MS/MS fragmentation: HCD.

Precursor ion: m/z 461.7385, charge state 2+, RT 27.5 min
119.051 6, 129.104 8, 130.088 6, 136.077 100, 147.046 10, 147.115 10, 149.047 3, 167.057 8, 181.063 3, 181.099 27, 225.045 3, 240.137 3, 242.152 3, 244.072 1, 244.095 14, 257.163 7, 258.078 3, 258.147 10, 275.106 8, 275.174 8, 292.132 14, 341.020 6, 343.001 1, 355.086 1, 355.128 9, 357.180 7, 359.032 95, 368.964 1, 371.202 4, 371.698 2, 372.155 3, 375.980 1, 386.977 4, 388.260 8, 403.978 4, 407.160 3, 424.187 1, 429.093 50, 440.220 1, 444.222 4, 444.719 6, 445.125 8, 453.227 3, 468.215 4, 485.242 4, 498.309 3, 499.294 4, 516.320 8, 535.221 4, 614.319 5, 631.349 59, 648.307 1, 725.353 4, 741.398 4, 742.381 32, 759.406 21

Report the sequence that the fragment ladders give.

With a charge of 2+, the precursor at m/z 461.7385 amounts to 921.462 Da as a neutral molecule.

With water plus a proton (19.018) as the starting point, the y ladder from the C-terminus reads:
y1 147.115: +128.097 = K
y2 275.174: +128.059 = Q
y3 388.260: +113.086 = L/I
y4 516.320: +128.060 = Q
y5 631.349: +115.029 = D
y6 759.406: +128.057 = Q
MH+ exceeds the last y ion by 163.06, corresponding to Y

Beginning at a proton (1.007), read the b ions from the N-terminus:
b2 292.132: +291.125 = a gap that could be Q + Y
b3 407.160: +115.028 = D
b4 535.221: +128.061 = Q
b5 648.307: +113.086 = L/I
From the last b ion to the whole peptide (MH+, less water): 256.15 = a gap that could be K + Q

The matching peptide is YQDQLQK; 921.456 Da is its calculated mass. Telling L from I takes more than these masses.

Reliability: 0.99
Peak assignments: 129.104 is y(1)-H2O; 130.088 is y(1)-NH3; 136.077 is imm Y; 147.115 is y(1); 242.152 is int. QL; 244.095 is int. QD; 257.163 is y(2)-H2O; 258.147 is y(2)-NH3; 275.106 is b(2)-NH3; 275.174 is y(2); 292.132 is b(2); 357.180 is int. DQL; 371.202 is y(6)-H2O^2; 371.698 is y(6)-NH3^2; 372.155 is int. QDQ; 388.260 is y(3); 407.160 is b(3); 453.227 is precursor-NH3^2; 485.242 is int. QDQL; 498.309 is y(4)-H2O; 499.294 is y(4)-NH3; 516.320 is y(4); 535.221 is b(4); 614.319 is y(5)-NH3; 631.349 is y(5); 648.307 is b(5); 741.398 is y(6)-H2O; 742.381 is y(6)-NH3; 759.406 is y(6)